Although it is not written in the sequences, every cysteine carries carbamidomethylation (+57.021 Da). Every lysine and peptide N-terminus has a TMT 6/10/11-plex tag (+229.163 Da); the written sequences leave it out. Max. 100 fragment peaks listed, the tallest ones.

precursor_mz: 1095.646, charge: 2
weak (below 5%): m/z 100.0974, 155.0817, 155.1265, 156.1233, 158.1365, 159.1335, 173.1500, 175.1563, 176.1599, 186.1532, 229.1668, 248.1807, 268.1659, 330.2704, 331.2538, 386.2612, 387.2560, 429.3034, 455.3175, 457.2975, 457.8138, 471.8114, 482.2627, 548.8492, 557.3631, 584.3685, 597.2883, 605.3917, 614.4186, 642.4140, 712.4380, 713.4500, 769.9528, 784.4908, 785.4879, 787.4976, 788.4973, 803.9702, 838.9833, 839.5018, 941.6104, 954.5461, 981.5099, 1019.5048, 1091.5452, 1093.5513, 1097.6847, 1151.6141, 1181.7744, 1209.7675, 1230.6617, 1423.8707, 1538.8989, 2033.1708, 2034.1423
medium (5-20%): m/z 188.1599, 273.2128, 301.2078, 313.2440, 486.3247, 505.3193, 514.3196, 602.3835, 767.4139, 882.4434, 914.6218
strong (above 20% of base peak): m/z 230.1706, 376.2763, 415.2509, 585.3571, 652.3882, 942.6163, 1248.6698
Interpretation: ANVAKPGLVDDFEK [99%]
Modifications: only the fixed ones; Molecular formula: C91[13C]12H167N20[15N]3O28; Intensity explained: 82%; Neutral mass: 2189.277 Da; Residues whose order the peaks leave open: none
Fragment matches: 230.17 = cleaved tag; 415.25 = b2; 942.62 = b5; 652.39 = y3; 376.28 = y1; 585.36 = b4; 1248.67 = y9; 514.32 = b3; 486.32 = a3; 914.62 = a5; 767.41 = y4; 301.21 = b1; 505.32 = y2; 273.21 = a1; 882.44 = y5; 769.95 = b11(2+); 387.26 = a2; 557.36 = a4; 429.30 = int(AK); 981.51 = y6; 1151.61 = y8; 642.41 = int(NVAK); 268.17 = int(PGL); 455.32 = int(KP); 482.26 = int(PGLVD); 1538.90 = b11; 1230.66 = y9-H2O; 1423.87 = b10; 155.08 = int(PG); 1209.77 = b8; 712.44 = b10(2+); 597.29 = int(PGLVDD); 1181.77 = a8; 838.98 = y11(2+); 605.39 = b8(2+); 548.85 = b7(2+)

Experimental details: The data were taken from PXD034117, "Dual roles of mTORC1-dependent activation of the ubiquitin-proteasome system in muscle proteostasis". Source species: Mus musculus. Experimental condition: material: skeletal muscle. The digest was prepared with trypsin. What were the spectra measured on? Q Exactive HF.